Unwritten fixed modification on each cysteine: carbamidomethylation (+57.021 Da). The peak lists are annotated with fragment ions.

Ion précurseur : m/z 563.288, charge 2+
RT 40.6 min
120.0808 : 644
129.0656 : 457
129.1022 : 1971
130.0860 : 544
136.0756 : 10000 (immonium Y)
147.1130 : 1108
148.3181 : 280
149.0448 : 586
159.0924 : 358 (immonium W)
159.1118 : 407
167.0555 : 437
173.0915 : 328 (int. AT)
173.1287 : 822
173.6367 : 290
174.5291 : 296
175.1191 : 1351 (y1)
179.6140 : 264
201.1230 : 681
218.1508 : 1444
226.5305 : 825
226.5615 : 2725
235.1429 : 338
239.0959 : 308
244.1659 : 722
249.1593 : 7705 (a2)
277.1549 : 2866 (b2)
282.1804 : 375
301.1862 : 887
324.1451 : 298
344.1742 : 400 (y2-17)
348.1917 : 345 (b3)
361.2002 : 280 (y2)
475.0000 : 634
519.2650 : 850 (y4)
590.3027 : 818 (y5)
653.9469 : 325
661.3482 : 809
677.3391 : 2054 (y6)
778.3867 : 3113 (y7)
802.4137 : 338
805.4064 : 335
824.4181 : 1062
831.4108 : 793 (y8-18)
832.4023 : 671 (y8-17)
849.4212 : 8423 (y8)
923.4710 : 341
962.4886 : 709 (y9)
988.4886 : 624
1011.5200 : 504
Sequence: YLATSASAWR - 99%
Modified residues: none
Matched intensity: 65%
Bond coverage: 8 of 9
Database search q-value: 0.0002
Order not shown by the fragments: S7-A8

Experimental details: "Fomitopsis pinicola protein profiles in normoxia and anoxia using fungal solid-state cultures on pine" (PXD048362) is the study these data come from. The biological source of the sample is Fomitopsis pinicola. Protease for the digest: trypsin. Tandem mass spectra were obtained on Orbitrap Exploris 480.